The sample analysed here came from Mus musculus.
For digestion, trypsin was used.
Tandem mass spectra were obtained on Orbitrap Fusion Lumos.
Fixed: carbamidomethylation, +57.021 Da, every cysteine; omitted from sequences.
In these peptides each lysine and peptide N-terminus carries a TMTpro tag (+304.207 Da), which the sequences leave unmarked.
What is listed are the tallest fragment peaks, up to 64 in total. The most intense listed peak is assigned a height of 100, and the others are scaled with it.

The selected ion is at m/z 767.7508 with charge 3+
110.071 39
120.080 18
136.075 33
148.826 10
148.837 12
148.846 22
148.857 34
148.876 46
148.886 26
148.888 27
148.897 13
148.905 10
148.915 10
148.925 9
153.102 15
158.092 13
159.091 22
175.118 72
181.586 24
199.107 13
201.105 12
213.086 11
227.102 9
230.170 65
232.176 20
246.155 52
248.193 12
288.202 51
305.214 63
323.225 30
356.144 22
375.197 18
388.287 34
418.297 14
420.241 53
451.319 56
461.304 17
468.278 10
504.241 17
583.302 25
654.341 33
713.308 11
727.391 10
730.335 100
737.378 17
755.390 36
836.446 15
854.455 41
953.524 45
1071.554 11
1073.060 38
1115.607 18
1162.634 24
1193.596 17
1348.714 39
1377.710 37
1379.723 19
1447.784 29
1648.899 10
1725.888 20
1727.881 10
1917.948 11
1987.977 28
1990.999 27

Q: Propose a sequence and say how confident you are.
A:
1) DYATVVWKPEEEAR, 99%

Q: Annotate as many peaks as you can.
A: 730.34 -> y6; 175.12 -> y1; 305.21 -> tag ion; 420.24 -> b1; 246.16 -> y2; 953.52 -> b6; 854.46 -> b5; 1348.71 -> y8; 755.39 -> b4; 136.08 -> Y immonium; 654.34 -> b3; 1447.78 -> y9; 583.30 -> b2; 1162.63 -> y7; 356.14 -> internal-PEE; 159.09 -> W immonium; 375.20 -> y3; 504.24 -> y4; 737.38 -> b4-H2O; 836.45 -> b5-H2O; 199.11 -> internal-PE-CO; 158.09 -> y1-NH3; 713.31 -> y6-NH3; 727.39 -> a4; 227.10 -> internal-PE

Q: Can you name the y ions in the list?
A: y1, y2, y3, y4, y6, y7, y8 and y9.

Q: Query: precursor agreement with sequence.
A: The calculated value is m/z 767.7505, and the resulting error is +0.3 ppm.